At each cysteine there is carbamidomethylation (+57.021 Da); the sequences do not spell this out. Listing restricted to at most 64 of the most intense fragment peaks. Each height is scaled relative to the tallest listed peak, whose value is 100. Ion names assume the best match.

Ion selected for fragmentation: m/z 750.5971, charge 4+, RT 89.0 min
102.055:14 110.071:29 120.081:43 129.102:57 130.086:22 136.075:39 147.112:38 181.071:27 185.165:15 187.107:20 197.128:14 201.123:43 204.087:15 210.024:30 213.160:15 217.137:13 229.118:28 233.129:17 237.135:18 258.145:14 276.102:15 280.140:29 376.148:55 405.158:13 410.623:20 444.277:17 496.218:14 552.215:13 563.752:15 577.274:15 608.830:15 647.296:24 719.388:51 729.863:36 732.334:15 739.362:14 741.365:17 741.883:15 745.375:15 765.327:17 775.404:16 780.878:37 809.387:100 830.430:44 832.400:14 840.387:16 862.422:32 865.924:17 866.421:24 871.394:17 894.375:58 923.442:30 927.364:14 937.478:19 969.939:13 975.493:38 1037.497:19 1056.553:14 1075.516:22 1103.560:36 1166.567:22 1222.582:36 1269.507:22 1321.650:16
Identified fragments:
102.06	imm(E)
110.07	imm(H)
129.10	y1-18
130.09	y1-17
136.08	imm(Y)
147.11	y1
201.12	a2
229.12	b2
258.15	y2-18
376.15	int(PYD)
496.22	b9^2
577.27	b5
608.83	y11^2
647.30	y5
765.33	b7
775.40	y6
780.88	y15^2
809.39	y16^2
862.42	y7
865.92	y17^2
866.42	y17^2 13C
894.38	b8
923.44	y18^2
975.49	y8
1103.56	y10
1269.51	b11
Suggested sequence: LDNPHGMEPYDLGGGDDLGALSKDQQEK
ID confidence: 0.99
Other candidates: none
Modifications: none
Formula: C126H195N35O48S
Bonds covered: 16 of 27
Protein match: RIIa domain-containing protein 1 (DPMN_106404, A0A9D4K4X6)
Position in protein: 13-40
Measured neutral mass: 2998.359 Da
Residues whose order the peaks leave open: L1-D2, N3-H5, G6-M7, G14-D17, G19-A20, D24-E27

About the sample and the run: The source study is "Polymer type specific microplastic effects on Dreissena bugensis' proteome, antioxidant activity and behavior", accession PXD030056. The sample under study is from Dreissena rostriformis bugensis. Recorded for this sample: material: digestive gland. Proteins were digested with trypsin. These spectra were measured on Q Exactive HF-X.